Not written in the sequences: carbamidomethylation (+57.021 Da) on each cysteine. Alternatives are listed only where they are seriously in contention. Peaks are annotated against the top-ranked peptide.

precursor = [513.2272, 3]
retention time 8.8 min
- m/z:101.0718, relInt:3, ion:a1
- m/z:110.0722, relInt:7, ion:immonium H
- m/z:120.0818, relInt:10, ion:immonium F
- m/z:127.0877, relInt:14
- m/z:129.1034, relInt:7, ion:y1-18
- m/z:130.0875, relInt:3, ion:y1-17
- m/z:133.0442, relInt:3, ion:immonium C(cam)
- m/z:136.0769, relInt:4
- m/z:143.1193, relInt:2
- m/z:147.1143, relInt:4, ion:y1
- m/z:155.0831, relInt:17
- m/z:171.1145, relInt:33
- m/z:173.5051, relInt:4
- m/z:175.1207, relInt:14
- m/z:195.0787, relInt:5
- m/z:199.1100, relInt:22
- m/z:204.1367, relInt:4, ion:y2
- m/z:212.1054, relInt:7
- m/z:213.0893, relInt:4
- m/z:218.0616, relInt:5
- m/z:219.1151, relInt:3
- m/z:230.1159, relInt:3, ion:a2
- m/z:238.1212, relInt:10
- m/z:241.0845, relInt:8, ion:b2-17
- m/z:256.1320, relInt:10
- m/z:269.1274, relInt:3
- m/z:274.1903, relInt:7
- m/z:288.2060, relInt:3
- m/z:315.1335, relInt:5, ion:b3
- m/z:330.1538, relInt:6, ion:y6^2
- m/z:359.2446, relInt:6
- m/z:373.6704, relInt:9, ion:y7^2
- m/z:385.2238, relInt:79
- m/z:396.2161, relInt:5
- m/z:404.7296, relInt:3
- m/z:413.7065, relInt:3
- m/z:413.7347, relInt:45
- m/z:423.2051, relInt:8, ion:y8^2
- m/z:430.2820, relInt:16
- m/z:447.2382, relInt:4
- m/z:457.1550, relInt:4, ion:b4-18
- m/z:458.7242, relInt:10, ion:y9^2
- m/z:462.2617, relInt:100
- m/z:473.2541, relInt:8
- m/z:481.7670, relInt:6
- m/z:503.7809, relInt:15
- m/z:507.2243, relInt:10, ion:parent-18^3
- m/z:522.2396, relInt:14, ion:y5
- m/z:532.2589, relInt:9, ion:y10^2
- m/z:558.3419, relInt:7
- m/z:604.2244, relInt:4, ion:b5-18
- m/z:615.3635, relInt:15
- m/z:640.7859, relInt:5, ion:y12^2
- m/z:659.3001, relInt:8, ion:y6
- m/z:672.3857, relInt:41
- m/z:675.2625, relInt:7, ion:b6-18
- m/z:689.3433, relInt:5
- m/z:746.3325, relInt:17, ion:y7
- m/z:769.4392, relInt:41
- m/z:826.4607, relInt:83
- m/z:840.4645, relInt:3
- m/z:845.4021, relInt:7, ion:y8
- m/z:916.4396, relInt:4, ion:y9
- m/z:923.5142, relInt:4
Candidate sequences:
#1 QEGCFAVSHGCTGK | 99%
Mass error: +9.6 ppm
Matched intensity: 21%
Bonds covered: 10 of 13
Measured neutral mass: 1536.660 Da
Residues whose order the peaks leave open: Q1-E2, G10-T12

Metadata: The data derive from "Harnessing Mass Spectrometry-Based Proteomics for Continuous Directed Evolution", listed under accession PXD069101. Taxonomy: Saccharomyces cerevisiae. Recorded for this sample: method: nano C18 LC, Orbitrap Fusion DDA, label-free. Proteins were digested with trypsin. Dissociation method: HCD.